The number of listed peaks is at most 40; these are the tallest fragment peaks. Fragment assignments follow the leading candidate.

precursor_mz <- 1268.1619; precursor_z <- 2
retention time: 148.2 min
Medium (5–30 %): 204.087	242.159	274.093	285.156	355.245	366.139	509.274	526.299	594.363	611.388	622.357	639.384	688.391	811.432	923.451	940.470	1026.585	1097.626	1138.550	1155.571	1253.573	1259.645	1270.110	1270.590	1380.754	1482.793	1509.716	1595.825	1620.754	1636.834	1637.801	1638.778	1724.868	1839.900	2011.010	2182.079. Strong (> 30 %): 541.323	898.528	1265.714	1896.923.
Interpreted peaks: 242.16 y2 +SK(+8), 355.25 y3 +I, 541.32 y4 +W, 688.39 y5 +F, 898.53 y7 +PL, 1026.59 y8 +Q, 1097.63 y9 +A, 1265.71 y11 +PA, 1595.83 y14 +NTD, 1724.87 y15 +E, 1839.90 y16 +D, 1896.92 y17 +G, 526.30 b5, 639.38 b6 +L, 811.43 b8 +GD, 940.47 b9 +E, 1155.57 b11 +NT, 1270.59 b12 +D, 1509.72 b15 +PAA, 509.27 b5-NH3, 622.36 b6-NH3, 923.45 b9-NH3, 1253.57 b12-NH3, 1620.75 b16-NH3, 611.39 a6, 1259.65 parent-NH3^2, 285.16 GNL internal
Rank 1: ILQGNLGDENTDPAAQPLFWISK(+8) - firm
Molecular formula: C108[13C]6H175N27[15N]2O36 | Calculated monoisotopic mass: 2534.2897 Da | Mass error: +7.7 ppm | Taxon: Drosophila melanogaster | Residues whose order the peaks leave open: I1-N5, N10-T11, P13-A14, P17-L18, S22-K23

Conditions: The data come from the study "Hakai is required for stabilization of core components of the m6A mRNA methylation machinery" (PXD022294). The sample comes from Drosophila melanogaster. The sample: strain: S2R+; material: cells; silac mix: Hakai knockdown (heavy) vs lacZ control knockdown (light), forward. Proteins were subjected to digestion with trypsin. Spectra were acquired by HCD fragmentation; the instrument was Q Exactive Plus.